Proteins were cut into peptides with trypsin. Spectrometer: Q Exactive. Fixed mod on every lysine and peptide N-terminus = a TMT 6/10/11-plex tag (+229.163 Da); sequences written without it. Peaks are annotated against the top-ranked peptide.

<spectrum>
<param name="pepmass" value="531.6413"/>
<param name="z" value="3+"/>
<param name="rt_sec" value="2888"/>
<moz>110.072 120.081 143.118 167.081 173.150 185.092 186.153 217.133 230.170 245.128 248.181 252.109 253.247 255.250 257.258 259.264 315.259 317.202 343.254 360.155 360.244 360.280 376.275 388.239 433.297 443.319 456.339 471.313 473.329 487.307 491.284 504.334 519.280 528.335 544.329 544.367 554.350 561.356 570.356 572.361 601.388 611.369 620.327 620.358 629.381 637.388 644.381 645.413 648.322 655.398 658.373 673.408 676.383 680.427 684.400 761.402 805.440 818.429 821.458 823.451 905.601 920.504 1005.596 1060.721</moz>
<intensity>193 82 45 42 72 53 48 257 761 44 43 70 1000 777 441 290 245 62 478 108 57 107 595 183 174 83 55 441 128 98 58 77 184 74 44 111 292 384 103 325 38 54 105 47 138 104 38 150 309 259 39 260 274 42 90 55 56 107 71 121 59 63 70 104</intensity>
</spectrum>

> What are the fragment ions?
y1 at 376.275, y2 at 504.334, y3 at 561.356, y4 at 676.383, y5 at 823.451, y6 at 920.504, b1 at 343.254, b2 at 471.313, b3 at 572.361, b4 at 673.408, y2-NH3 at 487.307, y3-NH3 at 544.329, y4-H2O at 658.373, y5-H2O at 805.440, b3-H2O at 554.350, b4-H2O at 655.398, a1 at 315.259, a2 at 443.319, a3 at 544.367, a4 at 645.413, internal PFD at 360.155, imm F at 120.081, tag ion at 230.170

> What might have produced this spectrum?
1. IQTTPFDGQK (secure, 99%)